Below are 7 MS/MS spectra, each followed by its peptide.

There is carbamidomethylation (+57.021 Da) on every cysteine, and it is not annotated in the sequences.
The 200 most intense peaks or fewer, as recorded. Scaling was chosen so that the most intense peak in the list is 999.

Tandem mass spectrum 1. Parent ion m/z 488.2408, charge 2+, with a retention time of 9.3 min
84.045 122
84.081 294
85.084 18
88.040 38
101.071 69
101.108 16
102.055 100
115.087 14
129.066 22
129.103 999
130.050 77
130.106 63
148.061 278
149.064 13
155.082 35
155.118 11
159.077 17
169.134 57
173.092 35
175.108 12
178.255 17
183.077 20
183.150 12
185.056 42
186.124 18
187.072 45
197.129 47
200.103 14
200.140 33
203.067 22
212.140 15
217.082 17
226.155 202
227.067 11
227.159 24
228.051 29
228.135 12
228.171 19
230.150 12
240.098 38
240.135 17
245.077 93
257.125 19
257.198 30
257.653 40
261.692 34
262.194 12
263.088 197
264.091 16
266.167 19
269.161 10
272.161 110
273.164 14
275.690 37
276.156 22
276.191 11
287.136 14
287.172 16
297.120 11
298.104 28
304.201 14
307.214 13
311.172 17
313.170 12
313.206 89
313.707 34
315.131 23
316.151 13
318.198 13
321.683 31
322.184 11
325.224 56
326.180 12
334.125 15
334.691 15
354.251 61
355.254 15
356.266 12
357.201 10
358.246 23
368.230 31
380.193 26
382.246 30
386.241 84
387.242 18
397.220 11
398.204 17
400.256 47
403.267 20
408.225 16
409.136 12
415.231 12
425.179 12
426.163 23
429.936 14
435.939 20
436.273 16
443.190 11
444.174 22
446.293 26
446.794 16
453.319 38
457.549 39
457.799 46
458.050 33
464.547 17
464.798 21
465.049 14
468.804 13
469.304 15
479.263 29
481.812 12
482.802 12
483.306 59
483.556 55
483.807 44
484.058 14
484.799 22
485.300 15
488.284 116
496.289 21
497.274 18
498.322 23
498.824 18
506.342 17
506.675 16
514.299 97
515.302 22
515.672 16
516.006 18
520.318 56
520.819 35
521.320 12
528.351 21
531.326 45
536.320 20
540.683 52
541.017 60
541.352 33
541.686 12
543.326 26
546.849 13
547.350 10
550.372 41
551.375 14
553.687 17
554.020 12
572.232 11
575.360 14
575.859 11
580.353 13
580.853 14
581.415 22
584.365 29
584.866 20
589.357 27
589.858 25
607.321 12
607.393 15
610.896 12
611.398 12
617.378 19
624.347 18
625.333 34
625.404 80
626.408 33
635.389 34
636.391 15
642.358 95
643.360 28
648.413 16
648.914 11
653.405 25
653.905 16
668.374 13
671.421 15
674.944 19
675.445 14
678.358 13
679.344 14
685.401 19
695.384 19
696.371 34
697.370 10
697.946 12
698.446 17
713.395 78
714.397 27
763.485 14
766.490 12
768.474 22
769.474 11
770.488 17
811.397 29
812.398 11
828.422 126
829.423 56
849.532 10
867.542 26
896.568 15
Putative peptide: KGTVQQADE (firm)
Error: +0.2 ppm; From protein: Large ribosomal subunit protein uL6 (RPL9, P32969)
Fragment matches:
- Imm-E-18, 84.045
- Imm-K-17, 84.081
- Imm-K-17 13C, 85.084
- Imm-D, 88.040
- Imm-Q, 101.071
- a1, 101.108
- Imm-E, 102.055
- y1-18, 130.050
- y1, 148.061
- y1 13C, 149.064
- b2, 186.124
- y2-18, 245.077
- b5^2, 257.653
- y2, 263.088
- y2 13C, 264.091
- b3-18, 269.161
- b3, 287.172
- b6-17^2, 313.170
- internal QAD, 315.131
- b6^2, 321.683
- b6^2 13C, 322.184
- y3, 334.125
- b7^2, 357.201
- a4, 358.246
- b4-18, 368.230
- b4, 386.241
- b4 13C, 387.242
- internal QQAD, 443.190
- y4-18, 444.174
- b5-18, 496.289
- b5-17, 497.274
- b5, 514.299
- b5 13C, 515.302
- y5-18, 572.232
- b6-18, 624.347
- b6-17, 625.333
- b6, 642.358
- b6 13C, 643.360
- a7, 685.401
- b7-18, 695.384
- b7-17, 696.371
- b7-17 13C, 697.370
- b7, 713.395
- b7 13C, 714.397
- b8-17, 811.397
- b8-17 13C, 812.398
- b8, 828.422
- b8 13C, 829.423

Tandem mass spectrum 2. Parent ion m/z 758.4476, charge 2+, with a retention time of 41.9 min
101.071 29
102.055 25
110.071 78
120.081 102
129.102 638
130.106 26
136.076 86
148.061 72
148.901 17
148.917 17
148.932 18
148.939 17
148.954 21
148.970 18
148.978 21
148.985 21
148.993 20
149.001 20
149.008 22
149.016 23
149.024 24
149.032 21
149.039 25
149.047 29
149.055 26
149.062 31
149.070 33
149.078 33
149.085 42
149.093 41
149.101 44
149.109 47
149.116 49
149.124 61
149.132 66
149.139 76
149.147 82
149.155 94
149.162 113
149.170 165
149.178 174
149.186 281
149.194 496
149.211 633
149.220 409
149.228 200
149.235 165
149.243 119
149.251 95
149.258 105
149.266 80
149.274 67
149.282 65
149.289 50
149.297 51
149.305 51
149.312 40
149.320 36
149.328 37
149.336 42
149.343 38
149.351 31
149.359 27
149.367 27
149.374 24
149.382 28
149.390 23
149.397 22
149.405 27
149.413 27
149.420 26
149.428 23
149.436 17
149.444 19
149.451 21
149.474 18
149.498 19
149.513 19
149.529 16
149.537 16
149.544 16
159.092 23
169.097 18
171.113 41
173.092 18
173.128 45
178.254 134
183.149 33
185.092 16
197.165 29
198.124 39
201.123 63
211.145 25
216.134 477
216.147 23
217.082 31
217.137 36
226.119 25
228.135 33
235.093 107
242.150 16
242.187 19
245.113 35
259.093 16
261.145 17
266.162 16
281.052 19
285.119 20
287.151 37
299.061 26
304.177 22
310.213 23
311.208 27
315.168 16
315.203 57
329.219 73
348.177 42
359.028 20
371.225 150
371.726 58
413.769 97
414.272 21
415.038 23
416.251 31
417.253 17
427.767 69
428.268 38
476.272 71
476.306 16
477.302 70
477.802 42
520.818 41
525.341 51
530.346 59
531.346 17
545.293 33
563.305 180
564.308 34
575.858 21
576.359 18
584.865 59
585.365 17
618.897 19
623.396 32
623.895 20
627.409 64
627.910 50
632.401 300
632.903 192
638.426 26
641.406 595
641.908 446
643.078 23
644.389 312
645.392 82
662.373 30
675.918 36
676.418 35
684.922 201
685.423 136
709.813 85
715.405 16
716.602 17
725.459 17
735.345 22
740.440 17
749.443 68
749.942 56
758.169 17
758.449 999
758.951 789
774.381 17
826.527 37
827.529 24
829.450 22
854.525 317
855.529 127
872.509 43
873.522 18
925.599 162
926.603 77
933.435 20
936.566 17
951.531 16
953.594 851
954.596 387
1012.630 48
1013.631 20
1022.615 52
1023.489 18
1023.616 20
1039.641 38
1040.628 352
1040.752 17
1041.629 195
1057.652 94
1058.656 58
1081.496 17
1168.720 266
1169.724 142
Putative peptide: FRLLNPLVSKISE (firm)
Error: -0.9 ppm; From protein: Nucleolar protein 10 (NOL10, Q9BSC4)
Fragment matches:
- Imm-E, 102.055
- Imm-F, 120.081
- y1, 148.061
- y2-18, 217.082
- y2, 235.093
- b2-17, 287.151
- b2, 304.177
- internal PLV, 310.213
- internal SKI-18, 311.208
- internal VSK, 315.203
- internal SKI, 329.219
- y3, 348.177
- b6^2, 371.225
- b6^2 13C, 371.726
- internal SKIS, 416.251
- internal SKIS 13C, 417.253
- b7^2, 427.767
- b7^2 13C, 428.268
- y4, 476.272
- b8^2, 477.302
- b8^2 13C, 477.802
- b9^2, 520.818
- internal PLVSK, 525.341
- b4, 530.346
- b4 13C, 531.346
- y5-18, 545.293
- y5, 563.305
- y5 13C, 564.308
- b10-18^2, 575.858
- b10-18^2 13C, 576.359
- b10^2, 584.865
- b10^2 13C, 585.365
- b11-18^2, 632.401
- b11-18^2 13C, 632.903
- internal PLVSKI, 638.426
- b11^2, 641.406
- b11^2 13C, 641.908
- b5, 644.389
- b5 13C, 645.392
- y6, 662.373
- b12-18^2, 675.918
- b12-18^2 13C, 676.418
- b12^2, 684.922
- b12^2 13C, 685.423
- precursor-18^2, 749.443
- precursor-18^2 13C, 749.942
- precursor^2, 758.449
- precursor^2 13C, 758.951
- a7, 826.527
- a7 13C, 827.529
- b7, 854.525
- b7 13C, 855.529
- y8, 872.509
- a8, 925.599
- a8 13C, 926.603
- b8-17, 936.566
- b8, 953.594
- b8 13C, 954.596
- a9, 1012.630
- a9 13C, 1013.631
- b9-18, 1022.615
- b9-18 13C, 1023.616
- b9, 1040.628
- b9 13C, 1041.629
- b10, 1168.720
- b10 13C, 1169.724

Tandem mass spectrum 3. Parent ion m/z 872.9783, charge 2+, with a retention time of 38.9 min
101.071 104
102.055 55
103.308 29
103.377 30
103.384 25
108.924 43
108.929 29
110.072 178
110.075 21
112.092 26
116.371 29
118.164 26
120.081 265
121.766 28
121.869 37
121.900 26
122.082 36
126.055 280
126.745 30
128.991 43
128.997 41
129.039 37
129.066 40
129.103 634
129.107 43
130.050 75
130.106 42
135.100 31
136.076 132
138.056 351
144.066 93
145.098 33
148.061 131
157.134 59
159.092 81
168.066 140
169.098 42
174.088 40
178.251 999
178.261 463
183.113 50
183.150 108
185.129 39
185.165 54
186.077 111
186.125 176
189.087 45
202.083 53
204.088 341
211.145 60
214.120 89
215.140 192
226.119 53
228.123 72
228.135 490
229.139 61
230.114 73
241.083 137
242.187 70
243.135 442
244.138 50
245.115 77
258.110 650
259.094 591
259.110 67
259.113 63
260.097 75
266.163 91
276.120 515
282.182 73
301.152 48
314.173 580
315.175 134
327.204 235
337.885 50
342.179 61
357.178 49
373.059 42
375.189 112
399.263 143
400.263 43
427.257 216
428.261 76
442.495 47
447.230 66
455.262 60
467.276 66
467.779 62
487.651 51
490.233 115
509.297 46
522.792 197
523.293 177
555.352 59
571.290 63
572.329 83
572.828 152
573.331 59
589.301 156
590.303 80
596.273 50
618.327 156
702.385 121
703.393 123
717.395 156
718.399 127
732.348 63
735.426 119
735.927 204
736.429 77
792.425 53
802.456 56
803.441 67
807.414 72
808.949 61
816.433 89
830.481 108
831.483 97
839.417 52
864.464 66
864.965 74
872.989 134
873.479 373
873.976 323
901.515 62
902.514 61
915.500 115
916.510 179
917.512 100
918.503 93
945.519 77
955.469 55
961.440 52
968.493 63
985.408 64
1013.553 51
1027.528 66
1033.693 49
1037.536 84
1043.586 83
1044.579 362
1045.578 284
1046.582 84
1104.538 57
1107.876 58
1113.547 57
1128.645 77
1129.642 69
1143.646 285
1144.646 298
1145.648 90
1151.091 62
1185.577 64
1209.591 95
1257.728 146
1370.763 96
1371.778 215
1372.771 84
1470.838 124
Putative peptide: LEAIKPTYQVLNVQE (firm)
Error: +0.8 ppm; From protein: Nostrin (NOSTRIN, Q8IVI9)
Fragment matches:
- Imm-Q, 101.071
- Imm-E, 102.055
- y1-18, 130.050
- Imm-Y, 136.076
- y1, 148.061
- a2, 215.140
- b2, 243.135
- b2 13C, 244.138
- y2-18, 258.110
- y2-17, 259.094
- y2-18 13C, 259.113
- y2-17 13C, 260.097
- y2, 276.120
- b3, 314.173
- b3 13C, 315.175
- internal KPT, 327.204
- internal NVQ, 342.179
- y3-18, 357.178
- y3, 375.189
- a4, 399.263
- a4 13C, 400.263
- b4, 427.257
- b4 13C, 428.261
- internal QVLN, 455.262
- internal PTYQ, 490.233
- b9^2, 522.792
- b9^2 13C, 523.293
- b5, 555.352
- b10^2, 572.329
- internal PTYQV, 589.301
- internal PTYQV 13C, 590.303
- internal PTYQVL, 702.385
- b13^2, 735.426
- b13^2 13C, 735.927
- b13^2 13C2, 736.429
- y14^2, 816.433
- precursor-17^2, 864.464
- precursor-17^2 13C, 864.965
- b8, 916.510
- b8 13C, 917.512
- b9, 1044.579
- b9 13C, 1045.578
- b9 13C2, 1046.582
- b10, 1143.646
- b10 13C, 1144.646
- b10 13C2, 1145.648
- b12, 1370.763

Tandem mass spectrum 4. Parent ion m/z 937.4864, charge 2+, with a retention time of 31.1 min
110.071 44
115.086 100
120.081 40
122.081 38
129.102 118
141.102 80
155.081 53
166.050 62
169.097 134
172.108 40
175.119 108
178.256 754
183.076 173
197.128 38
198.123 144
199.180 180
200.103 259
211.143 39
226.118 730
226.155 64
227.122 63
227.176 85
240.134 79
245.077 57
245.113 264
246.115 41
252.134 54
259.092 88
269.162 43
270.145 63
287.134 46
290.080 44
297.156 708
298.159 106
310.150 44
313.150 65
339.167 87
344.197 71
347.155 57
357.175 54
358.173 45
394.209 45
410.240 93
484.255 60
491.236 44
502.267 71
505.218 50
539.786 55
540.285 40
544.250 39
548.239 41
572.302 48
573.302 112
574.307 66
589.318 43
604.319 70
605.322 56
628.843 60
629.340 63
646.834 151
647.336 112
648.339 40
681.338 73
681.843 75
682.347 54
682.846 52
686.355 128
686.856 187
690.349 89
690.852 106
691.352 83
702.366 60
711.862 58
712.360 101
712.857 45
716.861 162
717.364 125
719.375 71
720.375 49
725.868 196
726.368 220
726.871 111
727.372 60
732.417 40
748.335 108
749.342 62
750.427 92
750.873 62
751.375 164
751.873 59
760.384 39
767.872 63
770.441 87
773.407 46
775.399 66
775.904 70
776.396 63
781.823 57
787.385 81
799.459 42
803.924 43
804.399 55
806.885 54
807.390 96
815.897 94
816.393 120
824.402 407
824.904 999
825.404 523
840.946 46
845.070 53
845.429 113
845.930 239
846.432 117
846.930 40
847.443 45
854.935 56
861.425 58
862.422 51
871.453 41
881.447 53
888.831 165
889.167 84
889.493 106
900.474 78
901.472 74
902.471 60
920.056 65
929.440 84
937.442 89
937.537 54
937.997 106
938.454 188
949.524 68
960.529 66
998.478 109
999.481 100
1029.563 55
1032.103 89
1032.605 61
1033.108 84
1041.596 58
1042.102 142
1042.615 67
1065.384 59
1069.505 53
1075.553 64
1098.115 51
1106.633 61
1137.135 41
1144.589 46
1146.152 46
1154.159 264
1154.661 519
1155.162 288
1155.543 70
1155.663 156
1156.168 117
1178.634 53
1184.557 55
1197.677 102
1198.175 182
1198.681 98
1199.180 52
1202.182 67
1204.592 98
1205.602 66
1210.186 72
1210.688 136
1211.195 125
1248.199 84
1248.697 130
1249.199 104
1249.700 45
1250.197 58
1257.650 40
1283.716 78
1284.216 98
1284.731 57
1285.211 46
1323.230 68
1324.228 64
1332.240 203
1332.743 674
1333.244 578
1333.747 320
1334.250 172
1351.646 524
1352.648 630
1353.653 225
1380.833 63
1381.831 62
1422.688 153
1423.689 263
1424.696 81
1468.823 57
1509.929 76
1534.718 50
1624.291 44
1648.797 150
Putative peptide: ILPQAPANAHLKDLDEE (good)
Error: +0.1 ppm; From protein: Protein AATF (AATF, Q9NY61)
Fragment matches:
- Imm-H, 110.071
- a2, 199.180
- b2, 227.176
- y2-18, 259.092
- y4, 505.218
- y6, 748.335
- y6 13C, 749.342
- y15^2, 824.402
- y7, 861.425
- y7 13C, 862.422
- y8, 998.478
- y8 13C, 999.481
- y12, 1351.646
- y12 13C, 1352.648
- y12 13C2, 1353.653
- y13, 1422.688
- y13 13C, 1423.689
- y13 13C2, 1424.696

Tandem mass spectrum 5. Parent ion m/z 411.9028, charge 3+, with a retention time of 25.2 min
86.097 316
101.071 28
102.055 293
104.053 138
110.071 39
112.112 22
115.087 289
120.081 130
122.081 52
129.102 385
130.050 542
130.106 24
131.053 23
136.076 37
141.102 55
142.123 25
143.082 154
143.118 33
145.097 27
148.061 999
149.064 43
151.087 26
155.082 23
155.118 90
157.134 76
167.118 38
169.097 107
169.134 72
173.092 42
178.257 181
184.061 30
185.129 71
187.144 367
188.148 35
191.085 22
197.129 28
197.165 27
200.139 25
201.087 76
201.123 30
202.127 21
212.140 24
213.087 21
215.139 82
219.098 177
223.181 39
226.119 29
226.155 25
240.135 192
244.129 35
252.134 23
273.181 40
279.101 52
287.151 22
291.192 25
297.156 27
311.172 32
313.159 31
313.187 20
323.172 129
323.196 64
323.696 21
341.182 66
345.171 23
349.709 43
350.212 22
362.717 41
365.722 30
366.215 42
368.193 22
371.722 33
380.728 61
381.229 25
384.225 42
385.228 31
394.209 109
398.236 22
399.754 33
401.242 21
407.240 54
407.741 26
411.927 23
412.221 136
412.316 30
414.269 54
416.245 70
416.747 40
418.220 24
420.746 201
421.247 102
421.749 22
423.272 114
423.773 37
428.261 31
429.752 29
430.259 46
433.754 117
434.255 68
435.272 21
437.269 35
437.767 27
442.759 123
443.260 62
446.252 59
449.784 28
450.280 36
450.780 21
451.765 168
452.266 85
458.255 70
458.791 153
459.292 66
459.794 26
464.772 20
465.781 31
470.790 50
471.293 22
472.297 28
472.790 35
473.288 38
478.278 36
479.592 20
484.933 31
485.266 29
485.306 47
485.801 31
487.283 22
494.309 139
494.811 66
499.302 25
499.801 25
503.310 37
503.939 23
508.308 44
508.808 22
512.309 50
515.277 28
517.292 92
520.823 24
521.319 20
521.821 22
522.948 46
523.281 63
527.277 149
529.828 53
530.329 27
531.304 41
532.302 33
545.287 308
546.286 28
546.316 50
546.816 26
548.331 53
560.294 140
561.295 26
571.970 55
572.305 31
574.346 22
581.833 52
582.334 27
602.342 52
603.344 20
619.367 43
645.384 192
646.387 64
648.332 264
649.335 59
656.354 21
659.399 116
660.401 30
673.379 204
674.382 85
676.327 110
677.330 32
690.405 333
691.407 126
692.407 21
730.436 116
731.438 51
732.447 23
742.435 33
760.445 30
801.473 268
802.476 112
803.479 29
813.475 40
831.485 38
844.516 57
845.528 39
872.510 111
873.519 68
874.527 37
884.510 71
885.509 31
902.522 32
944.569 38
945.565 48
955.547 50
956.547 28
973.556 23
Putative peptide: AAFRNIKTIAE (firm)
Error: -0.9 ppm; From protein: Small ribosomal subunit protein uS7 (RPS5, P46782)
Fragment matches:
- Imm-L/I, 86.097
- Imm-E, 102.055
- a2, 115.087
- Imm-F, 120.081
- y1-18, 130.050
- y1-18 13C, 131.053
- b2, 143.082
- y1, 148.061
- y1 13C, 149.064
- y2-18, 201.087
- y2, 219.098
- b7^2, 401.242
- internal KTIA, 414.269
- internal FRN, 418.220
- b8-18^2, 442.759
- b8-18^2 13C, 443.260
- b4, 446.252
- b8^2, 451.765
- b8^2 13C, 452.266
- b9-18^2, 499.302
- b9-18^2 13C, 499.801
- b9^2, 508.308
- b9^2 13C, 508.808
- internal FRNI, 531.304
- a5, 532.302
- y9^2, 546.316
- y9^2 13C, 546.816
- b5, 560.294
- b5 13C, 561.295
- y10^2, 581.833
- y10^2 13C, 582.334
- a6, 645.384
- a6 13C, 646.387
- b6-17, 656.354
- b6, 673.379
- b6 13C, 674.382
- b7, 801.473
- b7 13C, 802.476
- b7 13C2, 803.479
- a8, 874.527
- b8-18, 884.510
- b8-18 13C, 885.509
- b8, 902.522

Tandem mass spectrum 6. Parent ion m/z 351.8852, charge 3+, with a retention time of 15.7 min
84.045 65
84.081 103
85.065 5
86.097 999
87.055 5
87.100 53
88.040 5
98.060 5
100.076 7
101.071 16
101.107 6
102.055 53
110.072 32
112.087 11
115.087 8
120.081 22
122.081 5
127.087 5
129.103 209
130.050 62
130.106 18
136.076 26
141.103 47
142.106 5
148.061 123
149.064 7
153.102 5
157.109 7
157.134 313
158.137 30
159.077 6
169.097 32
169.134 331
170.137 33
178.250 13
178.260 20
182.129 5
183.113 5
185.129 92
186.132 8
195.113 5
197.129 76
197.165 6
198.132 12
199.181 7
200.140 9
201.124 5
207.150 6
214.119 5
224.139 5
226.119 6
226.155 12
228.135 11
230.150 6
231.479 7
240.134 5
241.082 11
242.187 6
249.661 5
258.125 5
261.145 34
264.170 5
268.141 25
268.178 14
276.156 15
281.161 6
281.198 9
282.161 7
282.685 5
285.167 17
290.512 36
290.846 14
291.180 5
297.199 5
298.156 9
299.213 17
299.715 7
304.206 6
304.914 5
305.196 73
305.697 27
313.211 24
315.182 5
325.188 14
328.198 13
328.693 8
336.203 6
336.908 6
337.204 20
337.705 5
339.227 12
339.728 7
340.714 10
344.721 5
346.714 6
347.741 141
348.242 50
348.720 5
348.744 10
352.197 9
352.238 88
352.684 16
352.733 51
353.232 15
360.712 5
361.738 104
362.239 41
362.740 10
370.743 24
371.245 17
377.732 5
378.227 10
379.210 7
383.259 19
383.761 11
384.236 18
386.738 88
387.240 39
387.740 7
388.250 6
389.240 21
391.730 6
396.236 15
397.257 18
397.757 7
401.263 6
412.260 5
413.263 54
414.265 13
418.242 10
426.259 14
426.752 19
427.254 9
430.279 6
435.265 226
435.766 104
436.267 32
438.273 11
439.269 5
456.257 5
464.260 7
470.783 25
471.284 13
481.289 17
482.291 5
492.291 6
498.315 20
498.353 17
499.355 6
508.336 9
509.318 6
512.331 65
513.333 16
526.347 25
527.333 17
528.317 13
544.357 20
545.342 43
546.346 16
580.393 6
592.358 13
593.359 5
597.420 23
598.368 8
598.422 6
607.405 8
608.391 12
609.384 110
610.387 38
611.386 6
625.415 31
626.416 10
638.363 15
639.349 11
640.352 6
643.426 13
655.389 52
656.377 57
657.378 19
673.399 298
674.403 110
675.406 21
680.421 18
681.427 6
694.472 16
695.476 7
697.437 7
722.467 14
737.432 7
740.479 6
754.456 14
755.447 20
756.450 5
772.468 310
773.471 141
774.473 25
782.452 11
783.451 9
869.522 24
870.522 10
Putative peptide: LAPVQRKIE (firm)
Error: -0.4 ppm; From protein: LLGL scribble cell polarity complex component 2 (LLGL2, Q6P1M3)
Fragment matches:
- Imm-E-18, 84.045
- Imm-K-17, 84.081
- Imm-L/I, 86.097
- Imm-L/I 13C, 87.100
- Imm-Q, 101.071
- Imm-K, 101.107
- Imm-E, 102.055
- Imm-R-17, 112.087
- y1-18, 130.050
- internal AP-28, 141.103
- internal AP-28 13C, 142.106
- y1, 148.061
- y1 13C, 149.064
- a2, 157.134
- a2 13C, 158.137
- internal AP, 169.097
- internal PV-28, 169.134
- internal PV-28 13C, 170.137
- b2, 185.129
- b2 13C, 186.132
- internal PV, 197.129
- internal PV 13C, 198.132
- internal VQ-28, 200.140
- internal VQ, 228.135
- internal KI, 242.187
- y2, 261.145
- b3-18, 264.170
- internal QR, 285.167
- y7^3, 290.512
- y7^3 13C, 290.846
- y7^3 13C2, 291.180
- internal PVQ, 325.188
- y5-18^2, 328.198
- y5-17^2, 328.693
- y5^2, 337.204
- y5^2 13C, 337.705
- y6-18^2, 377.732
- y6-17^2, 378.227
- internal VQR, 384.236
- y6^2, 386.738
- y6^2 13C, 387.240
- y6^2 13C2, 387.740
- b7-18^2, 388.250
- y3, 389.240
- b7^2, 397.257
- b7^2 13C, 397.757
- internal QRK, 413.263
- internal QRK 13C, 414.265
- y7-18^2, 426.259
- y7-17^2, 426.752
- y7-17^2 13C, 427.254
- y7^2, 435.265
- y7^2 13C, 435.766
- y7^2 13C2, 436.267
- y8^2, 470.783
- y8^2 13C, 471.284
- internal PVQR, 481.289
- internal PVQR 13C, 482.291
- internal VQRK, 512.331
- internal VQRK 13C, 513.333
- internal QRKI, 526.347
- y4-18, 527.333
- y4-17, 528.317
- y4, 545.342
- y4 13C, 546.346
- internal PVQRK, 609.384
- internal PVQRK 13C, 610.387
- internal PVQRK 13C2, 611.386
- y5-18, 655.389
- y5-17, 656.377
- y5-17 13C, 657.378
- y5, 673.399
- y5 13C, 674.403
- y5 13C2, 675.406
- internal PVQRKI, 722.467
- y6-18, 754.456
- y6-17, 755.447
- y6-17 13C, 756.450
- y6, 772.468
- y6 13C, 773.471
- y6 13C2, 774.473
- y7, 869.522
- y7 13C, 870.522

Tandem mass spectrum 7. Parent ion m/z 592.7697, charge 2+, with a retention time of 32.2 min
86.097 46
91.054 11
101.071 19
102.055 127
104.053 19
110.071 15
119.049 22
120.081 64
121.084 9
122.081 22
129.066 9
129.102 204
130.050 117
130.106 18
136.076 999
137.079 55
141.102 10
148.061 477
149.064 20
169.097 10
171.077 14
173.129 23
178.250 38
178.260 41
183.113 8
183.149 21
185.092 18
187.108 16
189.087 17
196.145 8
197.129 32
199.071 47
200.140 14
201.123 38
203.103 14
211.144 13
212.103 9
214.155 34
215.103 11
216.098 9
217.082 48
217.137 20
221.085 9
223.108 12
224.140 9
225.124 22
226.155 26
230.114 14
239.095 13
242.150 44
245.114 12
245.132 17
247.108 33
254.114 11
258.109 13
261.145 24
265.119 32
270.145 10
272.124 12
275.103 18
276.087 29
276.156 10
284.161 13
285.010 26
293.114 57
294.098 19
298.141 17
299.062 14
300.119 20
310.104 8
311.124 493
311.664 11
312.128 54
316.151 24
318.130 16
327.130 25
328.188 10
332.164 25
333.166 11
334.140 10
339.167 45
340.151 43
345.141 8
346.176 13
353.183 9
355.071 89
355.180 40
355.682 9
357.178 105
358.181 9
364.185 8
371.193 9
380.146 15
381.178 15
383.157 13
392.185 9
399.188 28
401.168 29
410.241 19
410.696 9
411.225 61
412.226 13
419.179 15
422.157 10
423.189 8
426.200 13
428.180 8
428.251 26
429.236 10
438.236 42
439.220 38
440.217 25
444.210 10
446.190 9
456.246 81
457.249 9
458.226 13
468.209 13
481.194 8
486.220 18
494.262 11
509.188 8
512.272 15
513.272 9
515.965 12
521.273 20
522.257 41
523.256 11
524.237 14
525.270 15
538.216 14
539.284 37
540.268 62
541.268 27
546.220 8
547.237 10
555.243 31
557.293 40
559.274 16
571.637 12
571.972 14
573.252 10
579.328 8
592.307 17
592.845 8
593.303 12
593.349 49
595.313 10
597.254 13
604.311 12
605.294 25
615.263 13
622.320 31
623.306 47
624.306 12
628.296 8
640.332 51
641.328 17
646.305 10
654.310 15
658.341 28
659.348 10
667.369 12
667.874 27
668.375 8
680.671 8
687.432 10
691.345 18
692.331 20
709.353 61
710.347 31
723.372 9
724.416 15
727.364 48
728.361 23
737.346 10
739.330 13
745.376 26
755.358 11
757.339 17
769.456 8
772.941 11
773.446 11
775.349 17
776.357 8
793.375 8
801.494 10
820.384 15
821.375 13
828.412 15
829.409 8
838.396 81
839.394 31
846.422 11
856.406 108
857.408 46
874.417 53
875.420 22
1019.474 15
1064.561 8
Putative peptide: QLDVTTSEYE (firm)
Error: +0.3 ppm; From protein: 60 kDa heat shock protein, mitochondrial (HSPD1, P10809)
Fragment matches:
- Imm-L/I, 86.097
- a1, 101.071
- Imm-E, 102.055
- y1-18, 130.050
- Imm-Y, 136.076
- Imm-Y 13C, 137.079
- y1, 148.061
- y1 13C, 149.064
- internal TS-18, 171.077
- internal VT-28, 173.129
- internal VT-18, 183.113
- internal TT-18, 185.092
- internal DV-28, 187.108
- internal TS, 189.087
- internal SE-18, 199.071
- internal VT, 201.123
- internal TT, 203.103
- a2, 214.155
- internal DV, 215.103
- internal SE, 217.082
- b2-18, 224.140
- b2-17, 225.124
- b2, 242.150
- y2-18, 293.114
- internal DVT-18, 298.141
- internal TSE-18, 300.119
- y2, 311.124
- y2 13C, 312.128
- internal DVT, 316.151
- internal TSE, 318.130
- internal LDV, 328.188
- b3-18, 339.167
- b3-17, 340.151
- b3, 357.178
- b3 13C, 358.181
- internal SEY, 380.146
- internal TTSE, 419.179
- y3-18, 422.157
- a4, 428.251
- internal LDVT, 429.236
- b4-18, 438.236
- b4-17, 439.220
- b4, 456.246
- b4 13C, 457.249
- internal TSEY, 481.194
- y4-18, 509.188
- b5-18, 539.284
- b5-17, 540.268
- b5-17 13C, 541.268
- b5, 557.293
- b6-18, 640.332
- b6, 658.341
- b6 13C, 659.348
- b7-18, 727.364
- b7-18 13C, 728.361
- b7, 745.376
- a8, 846.422
- b8-18, 856.406
- b8-18 13C, 857.408
- b8, 874.417
- b8 13C, 875.420
- b9-18, 1019.474

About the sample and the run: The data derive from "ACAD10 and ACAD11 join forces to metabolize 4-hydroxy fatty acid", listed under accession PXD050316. Sample organism: Homo sapiens. The proteins underwent Glu-C digestion. Instrument: Orbitrap Fusion Lumos (fragmentation by HCD).